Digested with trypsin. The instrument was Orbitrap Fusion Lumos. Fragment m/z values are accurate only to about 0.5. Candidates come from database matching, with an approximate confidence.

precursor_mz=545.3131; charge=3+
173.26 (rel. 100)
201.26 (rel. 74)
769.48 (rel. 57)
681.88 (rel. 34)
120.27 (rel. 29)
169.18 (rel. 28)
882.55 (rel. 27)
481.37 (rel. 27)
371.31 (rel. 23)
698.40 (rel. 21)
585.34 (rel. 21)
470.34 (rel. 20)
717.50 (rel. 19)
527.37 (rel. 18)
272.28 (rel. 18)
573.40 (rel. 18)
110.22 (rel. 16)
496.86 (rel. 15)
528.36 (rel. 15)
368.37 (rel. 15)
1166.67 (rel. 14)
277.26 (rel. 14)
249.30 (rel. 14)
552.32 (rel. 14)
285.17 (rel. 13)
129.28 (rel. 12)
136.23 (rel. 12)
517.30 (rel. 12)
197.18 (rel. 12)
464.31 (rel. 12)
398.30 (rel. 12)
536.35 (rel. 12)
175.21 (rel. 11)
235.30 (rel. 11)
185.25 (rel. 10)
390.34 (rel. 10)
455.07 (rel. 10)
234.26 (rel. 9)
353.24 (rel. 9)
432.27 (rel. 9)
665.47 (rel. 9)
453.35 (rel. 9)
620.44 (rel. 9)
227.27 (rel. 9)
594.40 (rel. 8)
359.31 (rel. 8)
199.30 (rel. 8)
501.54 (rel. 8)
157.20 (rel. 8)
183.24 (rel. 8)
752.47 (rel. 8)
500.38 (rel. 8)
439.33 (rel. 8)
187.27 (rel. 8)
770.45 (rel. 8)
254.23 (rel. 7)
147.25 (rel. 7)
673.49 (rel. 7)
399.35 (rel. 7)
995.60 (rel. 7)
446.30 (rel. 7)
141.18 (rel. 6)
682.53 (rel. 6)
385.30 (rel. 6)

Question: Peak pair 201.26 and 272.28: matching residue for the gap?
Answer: The residue mass of alanine (A) is 71.04, which matches the gap of 71.02.

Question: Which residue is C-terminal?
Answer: K = lysine.

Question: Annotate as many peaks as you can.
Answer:
y1: 147.25
y2: 234.26
y3: 371.31
y4: 470.34
y5: 585.34
y6: 698.40
y7: 769.48
y7++: 385.30
y8: 882.55
y9: 995.60
y11: 1166.67
y13++: 681.88
y13+++: 455.07
y14++: 717.50
b2: 201.26
b3: 272.28
y3-H2O: 353.24
b2-H2O: 183.24
b3-H2O: 254.23
a2: 173.26
H immonium: 110.22
y7 isotope: 770.45

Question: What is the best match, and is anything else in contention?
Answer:
- SLAPVGNLIALDVHSK, 99%

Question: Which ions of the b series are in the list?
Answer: b2 and b3.

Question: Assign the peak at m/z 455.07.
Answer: m/z 455.07 = y13+++; the last 13 residues (PVGNLIALDVHSK), charge 3+.

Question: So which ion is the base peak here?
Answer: The peak at m/z 173.26 is a2: the first 2 residues (SL), charge 1+, minus CO.

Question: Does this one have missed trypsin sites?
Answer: Missed cleavages: none.